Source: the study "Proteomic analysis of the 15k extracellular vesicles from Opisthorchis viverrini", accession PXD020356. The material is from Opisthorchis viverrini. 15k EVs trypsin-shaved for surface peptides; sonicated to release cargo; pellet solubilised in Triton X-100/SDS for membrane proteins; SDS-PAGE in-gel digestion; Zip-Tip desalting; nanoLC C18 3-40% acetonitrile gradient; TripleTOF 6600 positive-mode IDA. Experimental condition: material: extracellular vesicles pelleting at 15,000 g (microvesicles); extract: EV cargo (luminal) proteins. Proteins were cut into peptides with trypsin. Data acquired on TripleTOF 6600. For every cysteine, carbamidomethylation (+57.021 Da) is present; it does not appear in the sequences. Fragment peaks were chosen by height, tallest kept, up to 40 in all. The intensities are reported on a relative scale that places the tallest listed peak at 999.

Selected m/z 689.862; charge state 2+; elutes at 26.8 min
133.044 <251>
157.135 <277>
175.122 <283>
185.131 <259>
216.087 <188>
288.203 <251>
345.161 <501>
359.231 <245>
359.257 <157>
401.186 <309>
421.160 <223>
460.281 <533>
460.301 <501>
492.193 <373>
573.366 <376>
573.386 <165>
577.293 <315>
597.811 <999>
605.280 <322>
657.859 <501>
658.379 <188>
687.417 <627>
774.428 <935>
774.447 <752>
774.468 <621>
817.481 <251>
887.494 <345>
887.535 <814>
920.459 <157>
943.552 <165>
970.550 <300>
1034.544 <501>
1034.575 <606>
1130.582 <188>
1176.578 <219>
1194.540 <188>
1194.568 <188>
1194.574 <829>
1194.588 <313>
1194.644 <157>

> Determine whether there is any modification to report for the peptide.
Yes. Present: oxidation on M4.

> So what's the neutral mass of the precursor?
It is 1377.709 Da, since (m/z − 1.00728) × 2 gives that value.

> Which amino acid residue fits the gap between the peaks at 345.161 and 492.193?
With a residue mass of 147.035, methionine (M) with oxidation matches the gap of 147.032.

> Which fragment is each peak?
y1 +R 175.122, y2 +I 288.203, y4 +TA 460.281, y5 +I 573.366, y6 +N 687.417, y7 +S 774.447, y8 +L 887.535, y9 +M(+15.99) 1034.575, y10 +C 1194.588, y10++ 597.811, b2 +AL 185.131, b3 +C 345.161, b4 +M(+15.99) 492.193, b5 +L 605.280, y10-H2O 1176.578, a2 157.135, internal-LCM(+15.99) 421.160, C(cam) immonium 133.044

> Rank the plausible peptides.
ALCM(+15.99)LSNITAIR
Probability correct: 99%

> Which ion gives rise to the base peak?
Ion y10++ is the peak at m/z 597.811: the last 10 residues (CMLSNITAIR), charge 2+.

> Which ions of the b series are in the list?
b2, b3, b4 and b5.

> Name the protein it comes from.
Tubulin alpha chain (X801_00719, A0A1S8X9E4), residues 448 to 459; number of other genes with the same peptide: 1.

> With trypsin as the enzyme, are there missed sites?
None.